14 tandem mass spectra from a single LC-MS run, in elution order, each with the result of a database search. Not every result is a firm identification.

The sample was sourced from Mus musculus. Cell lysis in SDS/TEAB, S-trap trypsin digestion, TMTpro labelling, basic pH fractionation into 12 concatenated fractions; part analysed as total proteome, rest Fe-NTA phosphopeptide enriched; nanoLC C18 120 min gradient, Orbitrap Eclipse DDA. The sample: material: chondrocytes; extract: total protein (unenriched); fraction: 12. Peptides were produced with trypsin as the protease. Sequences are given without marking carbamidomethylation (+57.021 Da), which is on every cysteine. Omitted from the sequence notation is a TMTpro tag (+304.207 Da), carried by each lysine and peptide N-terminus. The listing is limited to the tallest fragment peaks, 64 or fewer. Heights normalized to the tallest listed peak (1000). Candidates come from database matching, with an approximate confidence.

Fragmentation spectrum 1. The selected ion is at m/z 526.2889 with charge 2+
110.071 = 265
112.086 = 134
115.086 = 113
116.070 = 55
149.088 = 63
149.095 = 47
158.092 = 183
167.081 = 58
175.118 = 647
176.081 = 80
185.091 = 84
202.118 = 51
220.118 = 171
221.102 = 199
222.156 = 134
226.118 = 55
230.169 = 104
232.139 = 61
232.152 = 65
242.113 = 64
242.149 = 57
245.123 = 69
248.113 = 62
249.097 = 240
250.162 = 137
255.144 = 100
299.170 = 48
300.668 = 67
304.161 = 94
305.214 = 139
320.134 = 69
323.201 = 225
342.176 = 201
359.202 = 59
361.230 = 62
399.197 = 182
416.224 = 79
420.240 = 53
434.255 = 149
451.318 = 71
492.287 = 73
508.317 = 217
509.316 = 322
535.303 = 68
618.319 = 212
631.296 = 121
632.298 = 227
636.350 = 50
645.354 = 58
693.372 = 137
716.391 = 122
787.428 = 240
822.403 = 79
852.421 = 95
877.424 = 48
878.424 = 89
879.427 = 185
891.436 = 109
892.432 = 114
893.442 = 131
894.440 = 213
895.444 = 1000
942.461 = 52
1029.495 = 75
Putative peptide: no reliable match

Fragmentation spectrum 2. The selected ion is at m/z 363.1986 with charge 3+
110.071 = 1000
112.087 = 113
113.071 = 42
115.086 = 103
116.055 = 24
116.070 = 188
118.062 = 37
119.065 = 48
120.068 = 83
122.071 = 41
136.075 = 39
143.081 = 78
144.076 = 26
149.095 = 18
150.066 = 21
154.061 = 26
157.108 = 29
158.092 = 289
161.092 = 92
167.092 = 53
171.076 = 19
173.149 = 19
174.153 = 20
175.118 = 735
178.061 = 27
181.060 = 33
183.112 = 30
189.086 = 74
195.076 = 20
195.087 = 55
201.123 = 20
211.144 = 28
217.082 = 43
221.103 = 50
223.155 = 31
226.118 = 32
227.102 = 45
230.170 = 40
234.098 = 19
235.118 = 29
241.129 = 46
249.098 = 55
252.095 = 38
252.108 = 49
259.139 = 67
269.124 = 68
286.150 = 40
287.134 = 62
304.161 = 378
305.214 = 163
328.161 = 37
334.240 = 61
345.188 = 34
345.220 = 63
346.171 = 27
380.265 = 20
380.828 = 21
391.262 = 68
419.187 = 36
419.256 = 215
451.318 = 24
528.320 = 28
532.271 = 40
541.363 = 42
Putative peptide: GGHLDER
ID confidence: 80%
Lower-ranked matches: something unlisted (prob. 20%)
Fragment annotation: 175.118 = y1 +R, 304.161 = y2 +E, 419.187 = y3 +D, 532.271 = y4 +L, 419.256 = b2 +GG, 157.108 = y1-H2O, 158.092 = y1-NH3, 286.150 = y2-H2O, 287.134 = y2-NH3, 334.240 = a1, 391.262 = a2, 528.320 = a3, 167.092 = int(GH-CO), 195.087 = int(GH), 110.071 = immonium H, 112.087 = immonium R-NH3, 305.214 = cleaved tag

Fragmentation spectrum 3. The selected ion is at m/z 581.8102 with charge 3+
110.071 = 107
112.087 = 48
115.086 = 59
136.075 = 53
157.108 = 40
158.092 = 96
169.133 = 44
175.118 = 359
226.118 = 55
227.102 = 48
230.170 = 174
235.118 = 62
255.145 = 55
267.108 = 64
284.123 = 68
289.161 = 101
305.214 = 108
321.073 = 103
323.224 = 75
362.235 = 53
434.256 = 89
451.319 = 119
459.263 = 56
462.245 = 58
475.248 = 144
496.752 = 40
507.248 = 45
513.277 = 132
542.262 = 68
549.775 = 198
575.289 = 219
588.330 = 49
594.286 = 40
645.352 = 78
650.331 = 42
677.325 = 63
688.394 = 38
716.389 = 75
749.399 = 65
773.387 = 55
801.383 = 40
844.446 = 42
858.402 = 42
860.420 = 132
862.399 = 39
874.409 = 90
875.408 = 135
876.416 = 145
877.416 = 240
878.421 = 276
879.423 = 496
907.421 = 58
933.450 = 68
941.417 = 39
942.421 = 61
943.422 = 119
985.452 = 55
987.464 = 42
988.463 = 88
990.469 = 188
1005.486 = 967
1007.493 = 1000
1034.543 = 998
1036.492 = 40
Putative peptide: no confident match

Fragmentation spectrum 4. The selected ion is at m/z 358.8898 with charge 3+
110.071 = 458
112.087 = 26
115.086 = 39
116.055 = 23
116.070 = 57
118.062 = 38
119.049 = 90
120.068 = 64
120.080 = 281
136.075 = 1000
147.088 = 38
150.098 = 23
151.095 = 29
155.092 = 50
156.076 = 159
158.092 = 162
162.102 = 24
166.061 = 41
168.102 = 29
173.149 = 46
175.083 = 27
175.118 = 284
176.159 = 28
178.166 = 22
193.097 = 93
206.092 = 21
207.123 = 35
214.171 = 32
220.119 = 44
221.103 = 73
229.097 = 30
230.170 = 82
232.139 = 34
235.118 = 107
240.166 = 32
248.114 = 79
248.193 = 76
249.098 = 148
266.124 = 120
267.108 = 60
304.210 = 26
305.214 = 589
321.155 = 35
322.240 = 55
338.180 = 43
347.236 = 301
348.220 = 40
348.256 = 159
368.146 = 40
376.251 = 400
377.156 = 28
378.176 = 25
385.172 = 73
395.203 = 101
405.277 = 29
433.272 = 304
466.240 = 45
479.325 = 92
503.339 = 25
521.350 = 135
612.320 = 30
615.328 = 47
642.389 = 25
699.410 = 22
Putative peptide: no peptide assigned

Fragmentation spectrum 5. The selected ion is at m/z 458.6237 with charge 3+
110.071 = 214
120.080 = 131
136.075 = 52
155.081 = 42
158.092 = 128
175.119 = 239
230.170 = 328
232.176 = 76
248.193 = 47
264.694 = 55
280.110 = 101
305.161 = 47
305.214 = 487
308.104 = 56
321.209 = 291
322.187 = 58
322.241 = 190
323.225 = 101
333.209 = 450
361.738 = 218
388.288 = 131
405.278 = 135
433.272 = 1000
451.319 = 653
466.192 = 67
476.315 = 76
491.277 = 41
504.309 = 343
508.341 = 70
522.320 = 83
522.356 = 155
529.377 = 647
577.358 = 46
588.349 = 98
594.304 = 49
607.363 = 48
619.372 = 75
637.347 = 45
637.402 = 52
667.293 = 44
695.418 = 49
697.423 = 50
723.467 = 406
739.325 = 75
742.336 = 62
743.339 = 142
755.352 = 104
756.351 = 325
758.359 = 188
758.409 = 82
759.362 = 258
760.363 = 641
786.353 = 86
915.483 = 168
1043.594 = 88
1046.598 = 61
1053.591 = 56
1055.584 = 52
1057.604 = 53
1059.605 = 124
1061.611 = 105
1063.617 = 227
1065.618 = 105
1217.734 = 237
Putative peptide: no reliable match

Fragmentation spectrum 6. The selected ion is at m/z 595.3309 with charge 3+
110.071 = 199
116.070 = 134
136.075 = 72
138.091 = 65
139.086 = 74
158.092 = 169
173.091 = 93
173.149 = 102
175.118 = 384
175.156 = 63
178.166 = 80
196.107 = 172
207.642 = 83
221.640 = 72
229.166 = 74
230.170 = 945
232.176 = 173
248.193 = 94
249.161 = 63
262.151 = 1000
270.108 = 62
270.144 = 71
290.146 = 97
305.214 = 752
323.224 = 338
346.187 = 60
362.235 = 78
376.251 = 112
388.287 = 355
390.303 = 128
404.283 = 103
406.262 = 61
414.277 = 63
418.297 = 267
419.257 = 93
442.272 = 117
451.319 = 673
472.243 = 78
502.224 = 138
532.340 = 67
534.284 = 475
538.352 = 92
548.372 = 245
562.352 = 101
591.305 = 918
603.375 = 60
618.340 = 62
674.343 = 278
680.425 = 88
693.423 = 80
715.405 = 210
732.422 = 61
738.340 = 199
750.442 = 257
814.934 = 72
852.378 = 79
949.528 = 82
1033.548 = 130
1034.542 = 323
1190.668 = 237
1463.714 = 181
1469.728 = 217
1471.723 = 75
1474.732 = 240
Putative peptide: LNAENEKDSR
ID confidence: 70%
Lower-ranked matches: something unlisted (prob. 30%)
Fragment annotation: 175.118 = y1 +R, 262.151 = y2 +S, 591.305 = y7++, 418.297 = b1 +L, 532.340 = b2 +N, 603.375 = b3 +A, 732.422 = b4 +E, 158.092 = y1-NH3, 1034.542 = y6-H2O, 390.303 = a1, 305.214 = cleaved tag

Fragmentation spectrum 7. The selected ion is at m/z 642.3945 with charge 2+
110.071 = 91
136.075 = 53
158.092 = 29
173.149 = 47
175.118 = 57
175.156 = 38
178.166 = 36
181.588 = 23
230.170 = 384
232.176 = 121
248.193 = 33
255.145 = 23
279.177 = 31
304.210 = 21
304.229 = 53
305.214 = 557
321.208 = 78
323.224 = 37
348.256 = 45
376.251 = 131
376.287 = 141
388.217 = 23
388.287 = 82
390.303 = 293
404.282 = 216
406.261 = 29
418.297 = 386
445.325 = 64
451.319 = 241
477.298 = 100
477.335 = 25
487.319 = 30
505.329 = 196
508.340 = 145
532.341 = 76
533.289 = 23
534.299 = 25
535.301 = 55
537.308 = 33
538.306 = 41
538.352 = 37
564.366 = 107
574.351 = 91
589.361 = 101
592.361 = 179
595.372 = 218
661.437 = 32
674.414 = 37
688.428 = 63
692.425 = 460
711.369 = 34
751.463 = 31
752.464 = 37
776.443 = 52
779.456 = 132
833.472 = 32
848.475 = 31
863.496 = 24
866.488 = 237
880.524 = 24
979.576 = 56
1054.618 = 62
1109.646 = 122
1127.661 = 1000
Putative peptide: ISSPSGK
ID confidence: 90%
Fragment annotation: 451.319 = y1 +K, 508.340 = y2 +G, 595.372 = y3 +S, 692.425 = y4 +P, 779.456 = y5 +S, 866.488 = y6 +S, 418.297 = b1 +I, 505.329 = b2 +S, 592.361 = b3 +S, 776.443 = b5 +PS, 833.472 = b6 +G, 674.414 = y4-H2O, 848.475 = y6-H2O, 487.319 = b2-H2O, 574.351 = b3-H2O, 390.303 = a1, 477.335 = a2, 564.366 = a3, 305.214 = cleaved tag

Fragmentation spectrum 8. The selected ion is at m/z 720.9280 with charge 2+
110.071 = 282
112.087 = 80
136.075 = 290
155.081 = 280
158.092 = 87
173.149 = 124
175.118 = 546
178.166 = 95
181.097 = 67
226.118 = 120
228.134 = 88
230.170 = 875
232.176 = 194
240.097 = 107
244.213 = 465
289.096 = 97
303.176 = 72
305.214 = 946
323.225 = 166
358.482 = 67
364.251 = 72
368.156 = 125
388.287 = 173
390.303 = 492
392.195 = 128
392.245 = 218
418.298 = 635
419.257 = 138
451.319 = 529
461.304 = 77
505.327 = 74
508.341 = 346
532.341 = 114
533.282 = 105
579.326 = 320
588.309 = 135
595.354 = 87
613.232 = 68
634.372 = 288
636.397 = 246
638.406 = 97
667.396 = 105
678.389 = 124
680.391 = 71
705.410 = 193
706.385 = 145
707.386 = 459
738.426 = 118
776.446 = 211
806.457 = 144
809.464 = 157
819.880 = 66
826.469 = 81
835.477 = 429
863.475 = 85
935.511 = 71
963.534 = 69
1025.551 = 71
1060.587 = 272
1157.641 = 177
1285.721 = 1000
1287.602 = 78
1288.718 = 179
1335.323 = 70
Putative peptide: unassigned

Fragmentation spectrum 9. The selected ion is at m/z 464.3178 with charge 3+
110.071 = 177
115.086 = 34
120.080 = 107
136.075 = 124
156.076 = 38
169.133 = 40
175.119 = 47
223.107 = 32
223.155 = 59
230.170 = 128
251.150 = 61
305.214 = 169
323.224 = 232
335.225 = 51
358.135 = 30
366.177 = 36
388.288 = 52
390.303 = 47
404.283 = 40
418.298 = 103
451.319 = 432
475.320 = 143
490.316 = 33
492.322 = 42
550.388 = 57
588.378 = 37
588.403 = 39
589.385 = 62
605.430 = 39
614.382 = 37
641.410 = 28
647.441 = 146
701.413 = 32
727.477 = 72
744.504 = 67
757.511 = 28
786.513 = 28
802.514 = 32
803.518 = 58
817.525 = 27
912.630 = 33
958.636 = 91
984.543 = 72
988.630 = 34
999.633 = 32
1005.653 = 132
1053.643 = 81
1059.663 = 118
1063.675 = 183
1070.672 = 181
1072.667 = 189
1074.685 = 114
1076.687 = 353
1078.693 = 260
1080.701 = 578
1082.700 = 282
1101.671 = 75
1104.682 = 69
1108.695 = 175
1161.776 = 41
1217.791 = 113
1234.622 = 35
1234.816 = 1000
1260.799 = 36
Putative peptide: LGLRPVK
ID confidence: 90%
Fragment annotation: 451.319 = y1 +K, 550.388 = y2 +V, 647.441 = y3 +P, 418.298 = b1 +L, 475.320 = b2 +G, 588.403 = b3 +L, 744.504 = b4 +R, 786.513 = y4-NH3, 727.477 = b4-NH3, 390.303 = a1, 305.214 = cleaved tag

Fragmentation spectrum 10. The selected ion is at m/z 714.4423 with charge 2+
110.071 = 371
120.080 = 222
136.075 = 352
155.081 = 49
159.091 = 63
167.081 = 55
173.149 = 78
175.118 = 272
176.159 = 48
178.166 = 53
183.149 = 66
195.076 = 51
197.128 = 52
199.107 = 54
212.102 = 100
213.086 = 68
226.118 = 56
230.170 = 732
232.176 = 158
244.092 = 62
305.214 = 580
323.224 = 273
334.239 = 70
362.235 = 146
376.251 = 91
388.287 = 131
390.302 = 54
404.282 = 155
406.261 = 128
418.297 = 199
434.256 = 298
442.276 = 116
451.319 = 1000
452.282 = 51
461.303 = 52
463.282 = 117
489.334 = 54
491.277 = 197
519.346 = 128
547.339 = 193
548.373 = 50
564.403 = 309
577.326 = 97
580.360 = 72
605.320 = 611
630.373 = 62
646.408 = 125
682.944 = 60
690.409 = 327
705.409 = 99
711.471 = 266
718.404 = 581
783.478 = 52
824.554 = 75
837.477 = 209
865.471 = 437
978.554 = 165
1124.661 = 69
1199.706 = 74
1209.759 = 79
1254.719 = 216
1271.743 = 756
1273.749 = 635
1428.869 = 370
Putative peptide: EIM(+15.99)LGLK
ID confidence: 40%
Lower-ranked matches: something unlisted (prob. 60%)
Fragment annotation: 451.319 = y1 +K, 564.403 = y2 +L, 434.256 = b1 +E, 547.339 = b2 +I, 406.261 = a1, 519.346 = a2, 305.214 = cleaved tag

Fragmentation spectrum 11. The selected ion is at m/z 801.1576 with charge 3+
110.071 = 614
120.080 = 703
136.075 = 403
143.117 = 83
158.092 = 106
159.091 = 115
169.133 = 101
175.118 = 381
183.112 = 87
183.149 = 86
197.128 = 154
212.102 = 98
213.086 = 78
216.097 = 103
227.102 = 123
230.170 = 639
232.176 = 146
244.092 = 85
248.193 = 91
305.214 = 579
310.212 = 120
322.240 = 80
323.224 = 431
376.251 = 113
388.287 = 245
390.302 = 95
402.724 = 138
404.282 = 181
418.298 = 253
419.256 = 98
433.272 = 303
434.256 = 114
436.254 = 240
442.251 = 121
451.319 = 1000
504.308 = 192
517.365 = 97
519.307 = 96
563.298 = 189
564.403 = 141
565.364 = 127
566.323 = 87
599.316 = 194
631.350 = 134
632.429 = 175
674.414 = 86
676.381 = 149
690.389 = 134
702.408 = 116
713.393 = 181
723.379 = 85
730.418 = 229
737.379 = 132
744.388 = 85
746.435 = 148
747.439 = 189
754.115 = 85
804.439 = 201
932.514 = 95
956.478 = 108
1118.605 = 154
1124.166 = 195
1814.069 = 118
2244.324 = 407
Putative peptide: QAWLENIRPVLVINK
ID confidence: 70%
Lower-ranked matches: something unlisted (prob. 30%)
Fragment annotation: 451.319 = y1 +K, 565.364 = y2 +N, 433.272 = b1 +Q, 504.308 = b2 +A, 690.389 = b3 +W, 932.514 = b5 +LE, 159.091 = immonium W, 305.214 = cleaved tag

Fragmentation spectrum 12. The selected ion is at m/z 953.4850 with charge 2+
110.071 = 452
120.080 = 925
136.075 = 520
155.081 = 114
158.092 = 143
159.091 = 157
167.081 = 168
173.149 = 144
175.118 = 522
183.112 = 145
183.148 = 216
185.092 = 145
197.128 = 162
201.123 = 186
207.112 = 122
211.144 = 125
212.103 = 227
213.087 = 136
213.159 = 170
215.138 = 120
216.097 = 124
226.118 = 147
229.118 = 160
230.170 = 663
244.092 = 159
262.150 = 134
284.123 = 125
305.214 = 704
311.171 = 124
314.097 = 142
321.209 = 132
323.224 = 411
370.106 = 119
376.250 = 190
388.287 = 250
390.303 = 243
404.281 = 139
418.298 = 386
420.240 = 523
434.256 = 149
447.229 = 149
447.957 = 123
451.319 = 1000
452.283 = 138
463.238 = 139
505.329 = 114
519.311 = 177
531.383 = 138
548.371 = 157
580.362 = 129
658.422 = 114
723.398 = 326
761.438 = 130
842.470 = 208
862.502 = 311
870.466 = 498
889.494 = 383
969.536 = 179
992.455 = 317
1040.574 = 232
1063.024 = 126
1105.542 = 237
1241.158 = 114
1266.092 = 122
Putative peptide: unknown

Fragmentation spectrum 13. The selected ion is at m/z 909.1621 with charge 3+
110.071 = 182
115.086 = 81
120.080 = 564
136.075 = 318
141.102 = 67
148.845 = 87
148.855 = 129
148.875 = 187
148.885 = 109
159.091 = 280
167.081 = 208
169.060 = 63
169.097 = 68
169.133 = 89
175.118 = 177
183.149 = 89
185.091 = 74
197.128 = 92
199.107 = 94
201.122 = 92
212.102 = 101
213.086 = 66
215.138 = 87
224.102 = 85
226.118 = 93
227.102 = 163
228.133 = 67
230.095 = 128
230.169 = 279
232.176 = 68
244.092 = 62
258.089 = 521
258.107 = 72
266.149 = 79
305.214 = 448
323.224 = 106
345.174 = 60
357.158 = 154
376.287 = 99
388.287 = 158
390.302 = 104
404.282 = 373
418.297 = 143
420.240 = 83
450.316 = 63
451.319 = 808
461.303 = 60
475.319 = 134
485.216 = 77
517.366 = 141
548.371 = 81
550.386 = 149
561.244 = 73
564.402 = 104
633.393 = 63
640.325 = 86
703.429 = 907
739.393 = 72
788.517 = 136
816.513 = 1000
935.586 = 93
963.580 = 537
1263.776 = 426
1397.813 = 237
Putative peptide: no reliable match

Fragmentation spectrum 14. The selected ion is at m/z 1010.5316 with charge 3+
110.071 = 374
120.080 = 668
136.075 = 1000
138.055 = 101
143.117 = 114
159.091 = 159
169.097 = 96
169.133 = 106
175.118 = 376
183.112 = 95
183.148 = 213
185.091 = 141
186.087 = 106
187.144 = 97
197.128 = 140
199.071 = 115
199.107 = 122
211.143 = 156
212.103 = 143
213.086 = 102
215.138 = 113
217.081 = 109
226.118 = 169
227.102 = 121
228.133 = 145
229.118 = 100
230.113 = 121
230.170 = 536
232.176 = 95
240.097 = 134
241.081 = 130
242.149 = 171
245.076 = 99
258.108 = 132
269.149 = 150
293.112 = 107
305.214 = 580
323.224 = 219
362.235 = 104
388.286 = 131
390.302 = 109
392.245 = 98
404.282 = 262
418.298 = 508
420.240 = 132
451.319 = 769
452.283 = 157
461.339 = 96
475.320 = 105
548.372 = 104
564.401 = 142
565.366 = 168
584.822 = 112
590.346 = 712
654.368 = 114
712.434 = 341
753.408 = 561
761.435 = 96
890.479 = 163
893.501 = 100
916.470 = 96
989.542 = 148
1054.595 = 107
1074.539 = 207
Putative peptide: none found